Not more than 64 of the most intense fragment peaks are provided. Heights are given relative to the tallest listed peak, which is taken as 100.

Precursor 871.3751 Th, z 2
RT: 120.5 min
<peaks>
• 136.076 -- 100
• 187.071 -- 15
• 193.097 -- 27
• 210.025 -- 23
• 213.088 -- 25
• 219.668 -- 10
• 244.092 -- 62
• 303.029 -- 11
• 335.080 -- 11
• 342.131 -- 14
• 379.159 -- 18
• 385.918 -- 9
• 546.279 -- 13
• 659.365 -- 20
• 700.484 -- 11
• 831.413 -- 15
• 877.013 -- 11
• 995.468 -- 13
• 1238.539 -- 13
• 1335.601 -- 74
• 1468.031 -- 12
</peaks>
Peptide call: DAGYPDEYGDIGQWR
How sure: secure
Chemical formula: C77H104N20O27; Monoisotopic mass: 1740.7380 Da; Precursor mass error: -1.3 ppm; Intensity explained: 69%; Cleavages seen: 7 of 14; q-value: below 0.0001; Neutral mass: 1740.736 Da
Annotated peaks: 136.076 = immonium Y, 187.071 = b_2+, 213.088 = int. PD, 244.092 = b_3+, 342.131 = int. PDE, 546.279 = y_4+, 659.365 = y_5+, 831.413 = y_7+, 1238.539 = y_10+, 1335.601 = y_11+

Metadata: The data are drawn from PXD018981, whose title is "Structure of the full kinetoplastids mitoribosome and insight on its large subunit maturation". Organisms in this study: Leishmania tarentolae and Trypanosoma cruzi cruzi. Digestion protease: trypsin. Data were collected on Q Exactive.